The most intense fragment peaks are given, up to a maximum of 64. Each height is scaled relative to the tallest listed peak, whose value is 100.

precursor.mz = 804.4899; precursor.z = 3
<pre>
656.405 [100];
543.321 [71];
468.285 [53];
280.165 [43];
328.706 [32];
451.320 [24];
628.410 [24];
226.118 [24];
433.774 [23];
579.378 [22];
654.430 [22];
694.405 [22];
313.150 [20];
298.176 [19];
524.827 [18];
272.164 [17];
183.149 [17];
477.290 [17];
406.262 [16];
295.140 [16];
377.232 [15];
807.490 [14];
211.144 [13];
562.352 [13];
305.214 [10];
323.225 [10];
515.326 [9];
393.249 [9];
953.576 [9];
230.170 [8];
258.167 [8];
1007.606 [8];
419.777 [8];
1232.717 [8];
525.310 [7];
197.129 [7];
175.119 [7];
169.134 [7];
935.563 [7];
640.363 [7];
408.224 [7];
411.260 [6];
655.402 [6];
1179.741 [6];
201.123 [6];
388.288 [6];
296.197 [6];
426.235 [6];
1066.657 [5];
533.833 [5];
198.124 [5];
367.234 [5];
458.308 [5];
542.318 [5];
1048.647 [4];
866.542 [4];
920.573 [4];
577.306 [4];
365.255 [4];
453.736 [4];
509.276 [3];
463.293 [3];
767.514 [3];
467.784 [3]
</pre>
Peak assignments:
451.320 → y1 +K(+304.21)
579.378 → y2 +Q
694.405 → y3 +D
807.490 → y4 +L
920.573 → y5 +L
1007.606 → y6 +S
1232.717 → y8 +PQ
406.262 → b1 +(+304.21)-T
543.321 → b2 +H
272.164 → b2(2+)
656.405 → b3 +L
328.706 → b3(2+)
377.232 → b4(2+) +P
866.542 → b5 +L
433.774 → b5(2+)
953.576 → b6 +S
477.290 → b6(2+)
1066.657 → b7 +L
533.833 → b7(2+)
1179.741 → b8 +L
562.352 → y2-17
525.310 → b2-18
935.563 → b6-18
468.285 → b6-18(2+)
1048.647 → b7-18
524.827 → b7-18(2+)
515.326 → a2
628.410 → a3
183.149 → int(LP-28)
198.124 → int(PQ-28)
201.123 → int(LS)
211.144 → int(LP)
226.118 → int(PQ)
280.165 → int(PLS-18)
295.140 → int(PQS-18)
298.176 → int(PLS)
313.150 → int(PQS)
411.260 → int(LPLS)
426.235 → int(LPQS)
305.214 → tag ion
Proposed sequence: (+304.21)-THLPLSLLPQSLLDQK(+304.21)
Estimated confidence: 99%
Calculated monoisotopic mass: 2410.4445 Da; Matched intensity: 82%; Bonds covered: 14 of 15; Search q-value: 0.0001; Neutral mass: 2410.448 Da; Order not shown by the fragments: P9-Q10

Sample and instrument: Source species: Rattus norvegicus. Tissue lysed in RIPA buffer with inhibitors; SP3 digestion with trypsin; TMTpro 16-plex labelling; two fractions; nano-LC (UltiMate 3000, NanoMate ESI) on Q Exactive HF, top-15 data-dependent acquisition. Sample details: strain: Wistar (RjHan:WI), male; material: liver; fraction: 2. Proteins were cut into peptides with trypsin. The instrument in this experiment was Q Exactive HF; ions were fragmented by HCD.